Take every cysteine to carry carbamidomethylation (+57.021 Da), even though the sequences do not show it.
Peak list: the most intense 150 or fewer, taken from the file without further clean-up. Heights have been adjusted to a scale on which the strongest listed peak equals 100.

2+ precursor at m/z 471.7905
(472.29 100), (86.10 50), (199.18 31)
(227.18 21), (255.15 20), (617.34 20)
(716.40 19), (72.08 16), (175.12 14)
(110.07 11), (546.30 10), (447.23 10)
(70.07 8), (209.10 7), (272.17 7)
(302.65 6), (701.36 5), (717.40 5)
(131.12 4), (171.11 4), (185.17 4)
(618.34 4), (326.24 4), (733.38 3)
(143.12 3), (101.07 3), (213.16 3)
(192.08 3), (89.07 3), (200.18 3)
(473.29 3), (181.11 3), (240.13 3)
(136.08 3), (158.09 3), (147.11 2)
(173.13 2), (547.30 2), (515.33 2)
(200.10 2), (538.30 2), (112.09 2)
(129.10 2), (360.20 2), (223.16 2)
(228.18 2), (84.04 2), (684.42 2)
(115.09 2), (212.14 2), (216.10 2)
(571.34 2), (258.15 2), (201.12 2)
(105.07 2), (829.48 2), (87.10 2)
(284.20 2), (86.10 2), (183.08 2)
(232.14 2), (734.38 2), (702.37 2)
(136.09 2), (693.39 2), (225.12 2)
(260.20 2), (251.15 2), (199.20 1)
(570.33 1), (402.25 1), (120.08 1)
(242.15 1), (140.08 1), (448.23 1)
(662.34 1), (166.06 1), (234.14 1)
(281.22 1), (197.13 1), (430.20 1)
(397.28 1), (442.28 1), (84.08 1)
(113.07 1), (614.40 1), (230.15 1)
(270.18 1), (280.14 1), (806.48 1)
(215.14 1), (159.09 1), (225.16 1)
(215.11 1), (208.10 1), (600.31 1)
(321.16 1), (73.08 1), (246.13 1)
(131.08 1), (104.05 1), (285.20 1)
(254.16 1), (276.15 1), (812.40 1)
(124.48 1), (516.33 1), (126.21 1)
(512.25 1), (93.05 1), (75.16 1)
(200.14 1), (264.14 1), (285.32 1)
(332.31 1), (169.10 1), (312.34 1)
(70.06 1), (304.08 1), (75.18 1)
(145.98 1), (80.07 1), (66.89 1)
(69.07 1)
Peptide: LLVAVSQGR, almost certain, 99%
Mods: none; Precursor error: +0.7 ppm; Share of listed intensity explained: 48%; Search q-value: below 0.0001; Species: Echinococcus multilocularis; Measured neutral mass: 941.566 Da
Ions assigned: y1 175.12 | y2 232.14 | y3 360.20 | y4 447.23 | y5 546.30 | y6 617.34 | y7 716.40 | b2 227.18 | b3 326.24 | b4 397.28 | y1-NH3 158.09 | y2-NH3 215.11 | y4-NH3 430.20 | y6-NH3 600.31 | a2 199.18 | VA-CO internal 143.12 | VA internal 171.11 | LV-CO internal 185.17 | LV internal 213.16 | SQ internal 216.10 | AVS-H2O internal 240.13 | AVS internal 258.15 | VAV internal 270.18 | LVA internal 284.20 | imm. V 72.08 | imm. Q-NH3 84.04 | imm. L/I 86.10 | imm. Q 101.07 | imm. R-NH3 112.09 | imm. V M+1 73.08 | imm. L/I M+1 87.10 | b2 M+1 228.18 | y4 M+1 448.23 | y5 M+1 547.30 | y6 M+1 618.34 | y7 M+1 717.40

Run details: In terms of species, the sample is from Echinococcus multilocularis. Sample conditions: material: metacestode vesicle tissue; method: nanoLC C18, Q Exactive, data-dependent label-free. Proteolysis was carried out with trypsin. Peptides were fragmented with HCD.